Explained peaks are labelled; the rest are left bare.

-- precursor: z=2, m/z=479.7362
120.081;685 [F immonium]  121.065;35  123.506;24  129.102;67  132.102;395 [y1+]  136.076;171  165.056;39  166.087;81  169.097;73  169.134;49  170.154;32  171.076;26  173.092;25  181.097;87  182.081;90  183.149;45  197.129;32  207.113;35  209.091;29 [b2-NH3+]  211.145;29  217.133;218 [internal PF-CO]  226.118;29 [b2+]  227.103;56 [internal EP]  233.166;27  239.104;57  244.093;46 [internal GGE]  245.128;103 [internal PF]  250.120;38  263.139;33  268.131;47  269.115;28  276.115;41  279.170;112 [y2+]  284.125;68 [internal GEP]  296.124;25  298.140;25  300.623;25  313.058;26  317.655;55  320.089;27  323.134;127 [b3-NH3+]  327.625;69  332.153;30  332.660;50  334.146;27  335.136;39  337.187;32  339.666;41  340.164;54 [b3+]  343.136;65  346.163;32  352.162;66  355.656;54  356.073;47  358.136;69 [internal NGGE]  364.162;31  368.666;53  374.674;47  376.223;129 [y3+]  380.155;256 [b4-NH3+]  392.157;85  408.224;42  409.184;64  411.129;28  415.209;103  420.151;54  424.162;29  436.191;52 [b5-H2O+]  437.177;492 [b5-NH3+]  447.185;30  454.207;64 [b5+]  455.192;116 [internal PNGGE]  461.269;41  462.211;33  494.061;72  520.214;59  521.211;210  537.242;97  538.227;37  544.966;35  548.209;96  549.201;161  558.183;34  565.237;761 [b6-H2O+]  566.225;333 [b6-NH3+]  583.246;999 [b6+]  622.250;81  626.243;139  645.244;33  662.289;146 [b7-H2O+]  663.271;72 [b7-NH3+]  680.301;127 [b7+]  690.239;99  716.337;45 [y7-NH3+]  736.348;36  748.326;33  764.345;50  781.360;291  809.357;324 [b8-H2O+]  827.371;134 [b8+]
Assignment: QPNGGEPFL, probability 99%
Modifications: none
Chemical formula: C43H63N11O14
Mass error: +2.3 ppm
Share of listed intensity explained: 59%
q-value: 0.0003

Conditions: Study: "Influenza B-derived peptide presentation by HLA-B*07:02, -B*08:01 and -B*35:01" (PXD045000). The origin of the sample is Homo sapiens. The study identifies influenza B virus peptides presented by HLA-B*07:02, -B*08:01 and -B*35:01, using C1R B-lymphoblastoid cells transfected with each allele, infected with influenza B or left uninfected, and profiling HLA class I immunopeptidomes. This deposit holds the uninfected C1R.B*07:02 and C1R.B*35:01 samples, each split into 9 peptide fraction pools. Sample details: strain: C1R.B*35:01; material: B-lymphoblastoid cells; genotype: transfected with HLA-B*35:01; treatment: uninfected; extract: HLA class I peptides immunopurified with W6/32 antibody; fraction: pool 8. The peptides under study were measured in the absence of a protease digestion step. Instrument = Q Exactive.